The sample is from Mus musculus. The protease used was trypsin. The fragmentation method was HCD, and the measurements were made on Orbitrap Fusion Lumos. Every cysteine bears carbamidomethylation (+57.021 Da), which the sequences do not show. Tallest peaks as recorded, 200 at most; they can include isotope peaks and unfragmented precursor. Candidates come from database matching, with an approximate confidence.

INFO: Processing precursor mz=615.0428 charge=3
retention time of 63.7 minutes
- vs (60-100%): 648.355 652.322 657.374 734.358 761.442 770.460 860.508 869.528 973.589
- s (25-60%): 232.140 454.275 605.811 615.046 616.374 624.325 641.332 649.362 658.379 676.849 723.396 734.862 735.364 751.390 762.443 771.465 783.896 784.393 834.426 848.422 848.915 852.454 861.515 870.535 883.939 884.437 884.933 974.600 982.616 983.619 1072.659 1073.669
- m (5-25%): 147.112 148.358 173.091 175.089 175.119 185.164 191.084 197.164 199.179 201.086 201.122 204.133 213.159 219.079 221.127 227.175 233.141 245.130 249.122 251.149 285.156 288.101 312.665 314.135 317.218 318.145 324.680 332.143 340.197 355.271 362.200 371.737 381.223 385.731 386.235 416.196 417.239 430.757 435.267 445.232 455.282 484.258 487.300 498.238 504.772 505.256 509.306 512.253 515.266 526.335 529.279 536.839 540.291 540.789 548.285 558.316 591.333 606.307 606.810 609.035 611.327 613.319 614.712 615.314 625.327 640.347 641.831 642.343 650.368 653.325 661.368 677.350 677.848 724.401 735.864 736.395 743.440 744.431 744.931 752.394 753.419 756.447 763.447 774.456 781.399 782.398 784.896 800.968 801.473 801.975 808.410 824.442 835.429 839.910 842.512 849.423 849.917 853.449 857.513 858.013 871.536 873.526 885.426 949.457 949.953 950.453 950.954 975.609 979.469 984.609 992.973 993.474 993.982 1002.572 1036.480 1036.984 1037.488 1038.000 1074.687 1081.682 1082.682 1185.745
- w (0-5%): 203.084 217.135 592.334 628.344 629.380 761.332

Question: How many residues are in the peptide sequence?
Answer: It contains 17 residues.

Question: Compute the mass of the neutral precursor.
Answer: (m/z − 1.00728) × 3 = 1842.107 Da.

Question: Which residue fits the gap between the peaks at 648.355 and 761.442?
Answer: Spacing 113.087 -> leucine or isoleucine (L/I), residue mass 113.084.

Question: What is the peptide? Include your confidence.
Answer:
1) RLLGSMIVIVLGHHLGK (0.99)

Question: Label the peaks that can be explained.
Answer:
147.112: y1
204.133: y2
317.218: y3
454.275: y4
591.333: y5
648.355: y6
324.680: y6++
761.442: y7
381.223: y7++
860.508: y8
430.757: y8++
973.589: y9
487.300: y9++
1072.659: y10
536.839: y10++
1185.745: y11
609.035: precursor-H2O+++
332.143: internal GHH
445.232: internal LGHH
455.282: y4 13C
592.334: y5 13C
649.362: y6 13C
650.368: y6 13C2
762.443: y7 13C
763.447: y7 13C2
861.515: y8 13C
974.600: y9 13C
975.609: y9 13C2
1073.669: y10 13C